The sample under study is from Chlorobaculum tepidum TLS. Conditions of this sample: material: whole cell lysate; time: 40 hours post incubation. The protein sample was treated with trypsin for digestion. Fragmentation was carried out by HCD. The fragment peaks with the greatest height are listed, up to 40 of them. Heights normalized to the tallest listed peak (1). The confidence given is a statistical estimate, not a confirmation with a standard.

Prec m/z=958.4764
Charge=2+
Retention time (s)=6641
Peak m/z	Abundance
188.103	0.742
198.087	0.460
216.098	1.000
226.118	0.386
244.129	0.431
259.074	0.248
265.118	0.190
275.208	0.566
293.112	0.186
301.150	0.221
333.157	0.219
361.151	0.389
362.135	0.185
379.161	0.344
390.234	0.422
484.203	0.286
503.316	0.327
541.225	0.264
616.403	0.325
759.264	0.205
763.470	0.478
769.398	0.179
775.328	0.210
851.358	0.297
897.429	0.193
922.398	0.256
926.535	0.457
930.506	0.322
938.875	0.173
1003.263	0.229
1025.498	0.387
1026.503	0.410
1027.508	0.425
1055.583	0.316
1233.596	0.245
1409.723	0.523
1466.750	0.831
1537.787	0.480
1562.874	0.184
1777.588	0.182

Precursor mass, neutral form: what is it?
1914.938 Da, calculated as (m/z − 1.00728) × 2.

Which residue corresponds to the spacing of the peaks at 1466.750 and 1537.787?
Difference 71.037, in line with alanine (A) (residue mass 71.037).

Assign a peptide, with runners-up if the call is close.
NTYAGPEQEYFLIDKK, 0.99

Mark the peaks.
275.21 is y2 | 390.23 is y3 | 503.32 is y4 | 616.40 is y5 | 763.47 is y6 | 926.54 is y7 | 1055.58 is y8 | 1409.72 is y11 | 1466.75 is y12 | 1537.79 is y13 | 769.40 is y13 2+ | 216.10 is b2 | 379.16 is b3 | 198.09 is b2-H2O | 361.15 is b3-H2O | 362.14 is b3-NH3 | 188.10 is a2 | 226.12 is int. AGP | 244.13 is int. DK | 265.12 is int. TY | 293.11 is int. EY | 484.20 is int. PEQE

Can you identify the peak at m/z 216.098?
The ion observed at m/z 216.098 is b2. It represents the first 2 residues (NT), charge 1+.

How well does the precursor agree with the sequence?
The mass error is +1.0 ppm, as the calculated m/z is 958.4754.

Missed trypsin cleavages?
Number missed: 1, directly after K15.

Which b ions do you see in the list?
b2 and b3.